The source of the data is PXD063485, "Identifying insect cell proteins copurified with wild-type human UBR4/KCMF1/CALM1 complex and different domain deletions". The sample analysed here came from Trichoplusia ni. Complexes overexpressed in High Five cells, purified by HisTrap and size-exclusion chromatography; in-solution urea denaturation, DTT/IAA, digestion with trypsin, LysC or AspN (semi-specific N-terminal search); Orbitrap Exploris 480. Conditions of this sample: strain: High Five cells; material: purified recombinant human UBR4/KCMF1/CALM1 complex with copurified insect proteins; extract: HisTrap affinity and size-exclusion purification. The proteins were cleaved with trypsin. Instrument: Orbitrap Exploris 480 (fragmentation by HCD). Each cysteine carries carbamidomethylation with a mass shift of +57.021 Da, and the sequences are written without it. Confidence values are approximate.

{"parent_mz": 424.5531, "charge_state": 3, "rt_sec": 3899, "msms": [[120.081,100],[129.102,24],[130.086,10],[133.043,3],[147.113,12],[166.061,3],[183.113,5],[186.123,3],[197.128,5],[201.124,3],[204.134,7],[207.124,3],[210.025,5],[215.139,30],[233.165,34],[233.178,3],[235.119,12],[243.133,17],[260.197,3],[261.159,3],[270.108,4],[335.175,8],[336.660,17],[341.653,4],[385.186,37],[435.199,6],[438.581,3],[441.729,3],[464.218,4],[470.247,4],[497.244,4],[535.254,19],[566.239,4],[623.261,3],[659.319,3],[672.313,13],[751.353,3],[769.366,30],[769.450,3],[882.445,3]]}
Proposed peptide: FIELPHAEMGK
Est. probability: 99%
Elemental formula: C58H90N14O16S
Calculated monoisotopic mass: 1270.6380 Da
Precursor mass error: -0.4 ppm
Intensity explained: 89%
Backbone bonds with an ion: 9 of 10
Species: Trichoplusia ni
Order not shown by the fragments: F1-I2
Fragment assignments: 120.081 -> immonium F | 129.102 -> y1-H2O | 130.086 -> y1-NH3 | 147.113 -> y1 | 186.123 -> y2-H2O | 204.134 -> y2 | 207.124 -> internal PH-CO | 215.139 -> internal IE-CO | 233.165 -> a2 | 235.119 -> internal PH | 243.133 -> internal IE | 261.159 -> b2 | 335.175 -> y3 | 336.660 -> y6 2+ | 385.186 -> y7 2+ | 435.199 -> internal PHAE | 441.729 -> y8 2+ | 464.218 -> y4 | 497.244 -> y9-H2O 2+ | 535.254 -> y5 | 566.239 -> internal PHAEM | 623.261 -> internal PHAEMG | 672.313 -> y6 | 751.353 -> y7-H2O | 769.366 -> y7 | 882.445 -> y8